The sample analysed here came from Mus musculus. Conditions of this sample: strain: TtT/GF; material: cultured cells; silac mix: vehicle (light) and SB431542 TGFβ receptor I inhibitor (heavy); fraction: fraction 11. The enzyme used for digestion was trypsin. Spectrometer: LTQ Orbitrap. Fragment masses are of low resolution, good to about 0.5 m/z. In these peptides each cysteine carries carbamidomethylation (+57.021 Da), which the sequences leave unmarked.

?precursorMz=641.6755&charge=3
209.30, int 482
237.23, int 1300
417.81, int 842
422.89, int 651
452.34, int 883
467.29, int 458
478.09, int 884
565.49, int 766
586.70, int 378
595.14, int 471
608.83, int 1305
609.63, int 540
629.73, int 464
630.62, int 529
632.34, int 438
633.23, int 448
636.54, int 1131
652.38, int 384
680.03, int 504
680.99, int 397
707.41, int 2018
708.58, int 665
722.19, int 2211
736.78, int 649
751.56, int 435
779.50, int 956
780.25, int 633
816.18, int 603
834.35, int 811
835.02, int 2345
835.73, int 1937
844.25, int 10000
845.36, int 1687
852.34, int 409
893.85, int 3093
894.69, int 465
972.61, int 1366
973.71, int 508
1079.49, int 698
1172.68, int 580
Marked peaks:
ion	m/z
y4+	452.34
y5+ +L	565.49
y7+ +AA	707.41
y8++ +H	422.89
y9+ +Q	972.61
y11+ +TV	1172.68
y14++ +GNV	722.19
y15++ +D	779.50
y16++ +E	844.25
y17++ +V	893.85
b2+ +HV	237.23
b6+	652.38
b7+ +V	751.56
b8+ +T	852.34
b10+ +VQ	1079.49
b11++ +H	608.83
b13++ +AA	680.03
y9-H2O++	478.09
y16-H2O++	835.02
b8-H2O+	834.35
b8-H2O++	417.81
b9-H2O++	467.29
a2+	209.30
y6+ or y12++	636.54
y7+ isotope	708.58
y9+ isotope	973.71
Match: HVEDGNVTVQHAALSALR(+6.02)
Probability: 0.99
Modified residues: a heavy SILAC label on R18
Calculated mass: 1922.0066 Da
Precursor mass error: -1.0 ppm
Matched intensity: 79%
Bonds covered: 12 of 17
Precursor neutral mass: 1922.005 Da
Order taken from the database: G5-N6, S15-R18